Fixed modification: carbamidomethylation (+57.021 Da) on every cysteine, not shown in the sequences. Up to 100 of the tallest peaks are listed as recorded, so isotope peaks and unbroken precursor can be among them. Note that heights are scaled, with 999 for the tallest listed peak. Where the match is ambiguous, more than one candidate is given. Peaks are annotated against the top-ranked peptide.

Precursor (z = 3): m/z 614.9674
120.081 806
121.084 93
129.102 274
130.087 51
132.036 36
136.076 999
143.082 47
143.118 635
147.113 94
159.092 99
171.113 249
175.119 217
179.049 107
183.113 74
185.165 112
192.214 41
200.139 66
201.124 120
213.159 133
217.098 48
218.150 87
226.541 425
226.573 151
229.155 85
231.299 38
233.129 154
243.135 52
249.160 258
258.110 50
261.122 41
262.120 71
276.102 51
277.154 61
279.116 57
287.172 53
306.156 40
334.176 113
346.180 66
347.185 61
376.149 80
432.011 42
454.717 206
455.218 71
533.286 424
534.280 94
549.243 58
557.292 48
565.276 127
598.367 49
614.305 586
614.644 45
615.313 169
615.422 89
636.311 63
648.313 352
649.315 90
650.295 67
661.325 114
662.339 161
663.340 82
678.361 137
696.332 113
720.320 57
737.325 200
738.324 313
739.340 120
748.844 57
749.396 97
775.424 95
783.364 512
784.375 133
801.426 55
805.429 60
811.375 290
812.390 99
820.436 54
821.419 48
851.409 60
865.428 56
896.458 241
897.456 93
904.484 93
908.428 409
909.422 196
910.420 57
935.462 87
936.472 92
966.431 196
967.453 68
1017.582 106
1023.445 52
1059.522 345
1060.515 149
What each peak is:
  136.076 imm(Y)
  120.081 imm(F)
  533.286 y5
  908.428 y8
  648.313 y6
  811.375 y7
  175.119 y1
  454.717 y8^2
  678.361 b6
  565.276 b5
  696.332 y13-H2O^2
  749.396 b7
  121.084 imm(F)+i
  936.472 b9+i
  649.315 y6+i
  935.462 b9
  376.149 DPY internal
  455.218 y8^2+i
  820.436 b8
  287.172 b3
  1023.445 y9
  258.110 AAD internal
  306.156 y2
Candidate: TGKFMIAADPYDGGLMR
Assignment confidence: almost certain
Mods: none
Chemical formula: C81H127N21O24S2
Calculated mass: 1841.8804 Da
Backbone bonds with an ion: 11 of 16
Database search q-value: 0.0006
Organism: Fervidobacterium changbaicum

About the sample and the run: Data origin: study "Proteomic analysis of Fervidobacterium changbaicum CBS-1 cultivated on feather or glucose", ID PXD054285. Derived from Fervidobacterium changbaicum. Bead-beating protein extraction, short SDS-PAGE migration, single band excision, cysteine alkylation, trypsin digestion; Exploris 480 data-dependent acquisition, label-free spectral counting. The sample: strain: CBS-1; genome: CP026721. The digesting enzyme was trypsin. Spectra from Orbitrap Exploris 480.